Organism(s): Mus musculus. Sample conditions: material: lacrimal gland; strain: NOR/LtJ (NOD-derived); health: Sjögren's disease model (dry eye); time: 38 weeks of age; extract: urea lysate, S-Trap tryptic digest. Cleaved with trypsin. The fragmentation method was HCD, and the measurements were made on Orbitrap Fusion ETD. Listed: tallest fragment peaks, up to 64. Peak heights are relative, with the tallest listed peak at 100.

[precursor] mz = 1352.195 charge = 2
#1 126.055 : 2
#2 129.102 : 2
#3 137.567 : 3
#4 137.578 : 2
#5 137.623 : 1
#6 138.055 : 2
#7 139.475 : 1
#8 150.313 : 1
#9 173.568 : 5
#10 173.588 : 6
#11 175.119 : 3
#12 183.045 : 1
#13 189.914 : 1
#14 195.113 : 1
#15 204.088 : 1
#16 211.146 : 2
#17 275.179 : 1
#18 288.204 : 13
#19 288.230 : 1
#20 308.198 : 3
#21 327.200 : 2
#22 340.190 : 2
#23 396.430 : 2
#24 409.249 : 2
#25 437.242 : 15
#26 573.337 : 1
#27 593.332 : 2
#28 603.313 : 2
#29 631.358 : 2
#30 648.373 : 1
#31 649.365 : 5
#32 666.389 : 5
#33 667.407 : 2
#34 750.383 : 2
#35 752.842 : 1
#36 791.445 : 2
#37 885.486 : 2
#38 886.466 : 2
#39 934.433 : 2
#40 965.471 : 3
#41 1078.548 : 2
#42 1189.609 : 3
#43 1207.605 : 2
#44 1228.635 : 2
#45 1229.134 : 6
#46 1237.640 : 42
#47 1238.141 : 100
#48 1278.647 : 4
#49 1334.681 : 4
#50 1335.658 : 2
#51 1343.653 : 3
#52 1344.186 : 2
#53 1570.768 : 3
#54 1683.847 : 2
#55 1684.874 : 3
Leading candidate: TKPPLEPGTVLYEAELSQFAEDIR
How sure: 99%
PTMs: none
Elemental formula: C122H191N29O40
Matched intensity: 76%
Bonds covered: 13 of 23
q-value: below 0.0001
Taxon: Mus musculus
Observed mass: 2702.375 Da
Peaks accounted for:
  175.119 y1
  288.204 y2
  603.313 y5
  750.383 y6
  965.471 y8
  1078.548 y9
  1207.605 y10
  1278.647 y11
  1570.768 y13
  1683.847 y14
  1237.640 y22^2
  327.200 b3
  666.389 b6
  1189.609 y10-H2O
  1228.635 y22-H2O^2
  1229.134 y22-NH3^2
  648.373 b6-H2O
  649.365 b6-NH3
  308.198 internal PPL
  340.190 internal PLE
  437.242 internal PPLE
  1238.141 y22^2+i